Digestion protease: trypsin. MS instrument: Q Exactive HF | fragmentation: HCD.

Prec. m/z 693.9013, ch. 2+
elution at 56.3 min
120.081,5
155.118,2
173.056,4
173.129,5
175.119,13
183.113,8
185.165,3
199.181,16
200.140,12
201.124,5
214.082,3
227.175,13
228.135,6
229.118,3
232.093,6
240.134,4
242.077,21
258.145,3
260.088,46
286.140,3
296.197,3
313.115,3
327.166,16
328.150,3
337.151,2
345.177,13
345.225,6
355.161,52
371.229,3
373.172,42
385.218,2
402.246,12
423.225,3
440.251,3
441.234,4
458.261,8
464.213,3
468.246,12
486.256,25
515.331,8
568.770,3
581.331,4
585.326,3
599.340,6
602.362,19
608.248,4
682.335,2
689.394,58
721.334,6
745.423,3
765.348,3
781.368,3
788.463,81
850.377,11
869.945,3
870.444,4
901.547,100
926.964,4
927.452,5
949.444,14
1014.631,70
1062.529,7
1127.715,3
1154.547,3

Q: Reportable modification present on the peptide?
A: No, nothing to report.

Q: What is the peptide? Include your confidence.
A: DGSIIIVSSIGGLR
Match confidence: confident, 99%
Alternatives: none found

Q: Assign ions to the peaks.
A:
173.06,b2+
173.13,int SI-CO
175.12,y1+
183.11,int SI-H2O
199.18,int II-CO
201.12,int SI
227.18,int II
228.14,int IGG
232.09,a3+
240.13,int GSI-H2O
242.08,b3-H2O+
258.15,int GSI
260.09,b3+
345.18,a4+
345.23,y3+
355.16,b4-H2O+
371.23,int GSII
373.17,b4+
385.22,y4-NH3+
402.25,y4+
458.26,a5+
468.25,b5-H2O+
486.26,b5+
515.33,y5+
581.33,b6-H2O+
599.34,b6+
602.36,y6+
689.39,y7+
788.46,y8+
901.55,y9+
1014.63,y10+
1127.72,y11+